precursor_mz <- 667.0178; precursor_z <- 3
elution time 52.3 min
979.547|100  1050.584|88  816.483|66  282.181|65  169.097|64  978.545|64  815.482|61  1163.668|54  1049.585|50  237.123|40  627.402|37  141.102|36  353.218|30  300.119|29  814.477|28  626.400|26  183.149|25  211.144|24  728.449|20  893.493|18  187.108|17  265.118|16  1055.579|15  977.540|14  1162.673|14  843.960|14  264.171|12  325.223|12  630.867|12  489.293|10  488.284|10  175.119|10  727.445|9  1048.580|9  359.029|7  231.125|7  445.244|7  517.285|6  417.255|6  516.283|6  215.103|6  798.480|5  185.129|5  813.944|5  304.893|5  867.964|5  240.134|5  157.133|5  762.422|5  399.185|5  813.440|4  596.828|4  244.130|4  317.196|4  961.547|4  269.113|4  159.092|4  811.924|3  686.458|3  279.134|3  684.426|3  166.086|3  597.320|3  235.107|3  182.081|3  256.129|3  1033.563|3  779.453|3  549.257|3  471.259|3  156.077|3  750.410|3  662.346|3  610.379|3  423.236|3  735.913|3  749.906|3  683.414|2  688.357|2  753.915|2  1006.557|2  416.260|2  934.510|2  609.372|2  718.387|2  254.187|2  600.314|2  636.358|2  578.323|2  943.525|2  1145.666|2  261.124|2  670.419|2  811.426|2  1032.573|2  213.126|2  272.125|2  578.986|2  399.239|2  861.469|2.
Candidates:
1) TYLWDKHPIRPFAHAF [good]
Calculated monoisotopic mass: 1998.0264 Da; Error: +2.6 ppm; Share of listed intensity explained: 8%; Observed mass: 1998.032 Da
Ion assignments: 159.092 (imm(W)); 166.086 (y1); 237.123 (y2); 265.118 (b2); 471.259 (y8-NH3(2+)); 596.828 (y10(2+)); 718.387 (y12(2+)); 811.426 (y13(2+)); 811.924 (y13(2+) 13C); 813.440 (b13(2+)); 813.944 (b13(2+) 13C); 867.964 (y14(2+)); 1055.579 (y9)

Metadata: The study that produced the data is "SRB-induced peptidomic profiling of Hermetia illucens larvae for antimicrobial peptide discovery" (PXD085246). Origin (species): Hermetia illucens. Conditions of this sample: material: whole larvae; time: fifth-instar larvae, 24 h after challenge; treatment: untreated control; extract: 8 M urea lysate, ultrafiltration filtrate (peptides). Take into account that no protease digestion was applied to these peptides. How were the spectra acquired? On Q Exactive HF-X, using HCD.